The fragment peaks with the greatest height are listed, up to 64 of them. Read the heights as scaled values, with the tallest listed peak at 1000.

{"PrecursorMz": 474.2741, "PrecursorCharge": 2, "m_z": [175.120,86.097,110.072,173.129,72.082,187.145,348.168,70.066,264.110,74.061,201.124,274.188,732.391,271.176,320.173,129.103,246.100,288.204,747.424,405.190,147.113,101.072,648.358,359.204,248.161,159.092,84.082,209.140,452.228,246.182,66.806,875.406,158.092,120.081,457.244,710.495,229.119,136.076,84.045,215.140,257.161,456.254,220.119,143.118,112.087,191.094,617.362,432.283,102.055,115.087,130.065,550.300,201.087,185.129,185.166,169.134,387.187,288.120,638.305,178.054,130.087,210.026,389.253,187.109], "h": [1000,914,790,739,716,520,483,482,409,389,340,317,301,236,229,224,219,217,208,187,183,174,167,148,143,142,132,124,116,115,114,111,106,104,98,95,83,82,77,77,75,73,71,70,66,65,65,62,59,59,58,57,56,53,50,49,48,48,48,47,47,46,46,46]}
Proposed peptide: SLVTDALTK
Confidence: high
Alternatives: none in contention
Molecular formula: C41H74N10O15
Monoisotopic mass: 946.5335 Da
Precursor error: +0.1 ppm
Species: Streptomyces rimosus
Precursor neutral mass: 946.534 Da
Residues the ladder does not order: S1-L2, T4-D5, A6-L7
Fragment annotation: 86.10 L/I immonium, 173.13 a2, 72.08 V immonium, 74.06 T immonium, 201.12 b2, 129.10 y1-H2O, 747.42 y7, 147.11 y1, 648.36 y6, 248.16 y2, 84.08 K-NH3 immonium, 432.28 y4, 387.19 int(VTDA), 288.12 int(TDA), 130.09 y1-NH3

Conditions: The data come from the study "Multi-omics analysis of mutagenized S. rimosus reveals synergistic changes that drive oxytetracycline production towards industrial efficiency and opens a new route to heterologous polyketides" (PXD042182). The biological material was derived from Streptomyces rimosus subsp. rimosus. Recorded for this sample: material: cells. Protease used: trypsin. The peptides were measured on Q Exactive HF. Multiply charged fragments may be listed at their singly charged m/z, since the data were charge-deconvoluted.